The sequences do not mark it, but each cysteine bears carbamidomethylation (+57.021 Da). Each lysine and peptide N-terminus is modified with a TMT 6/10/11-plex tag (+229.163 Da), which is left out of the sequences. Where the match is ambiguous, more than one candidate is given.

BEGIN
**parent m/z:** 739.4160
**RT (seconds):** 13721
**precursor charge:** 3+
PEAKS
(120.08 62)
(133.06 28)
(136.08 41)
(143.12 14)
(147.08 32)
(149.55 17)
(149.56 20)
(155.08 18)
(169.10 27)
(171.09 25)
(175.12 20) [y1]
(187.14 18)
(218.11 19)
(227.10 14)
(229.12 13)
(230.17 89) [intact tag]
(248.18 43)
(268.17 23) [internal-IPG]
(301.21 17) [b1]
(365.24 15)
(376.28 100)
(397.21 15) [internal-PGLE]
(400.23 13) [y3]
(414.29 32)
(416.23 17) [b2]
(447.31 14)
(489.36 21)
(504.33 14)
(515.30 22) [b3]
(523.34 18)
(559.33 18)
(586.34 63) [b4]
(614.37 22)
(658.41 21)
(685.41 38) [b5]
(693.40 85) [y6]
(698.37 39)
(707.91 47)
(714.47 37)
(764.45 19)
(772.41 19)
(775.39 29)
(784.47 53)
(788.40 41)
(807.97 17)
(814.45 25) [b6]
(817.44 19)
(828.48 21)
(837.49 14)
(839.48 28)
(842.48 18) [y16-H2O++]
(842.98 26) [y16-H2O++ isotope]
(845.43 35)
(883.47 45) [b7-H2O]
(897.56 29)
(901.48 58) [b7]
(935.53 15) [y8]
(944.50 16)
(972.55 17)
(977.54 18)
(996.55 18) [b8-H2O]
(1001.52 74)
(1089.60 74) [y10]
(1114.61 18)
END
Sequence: ADVAVESLIPGLEPPVPQR, 0.90
Calculated monoisotopic mass: 2215.2415 Da | Order not shown by the fragments: P10-G11, L12-E13, P14-V16, P17-Q18

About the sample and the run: Species of origin: Sus scrofa domesticus. Enzyme used for proteolysis: trypsin. Instrument: Orbitrap Fusion, HCD.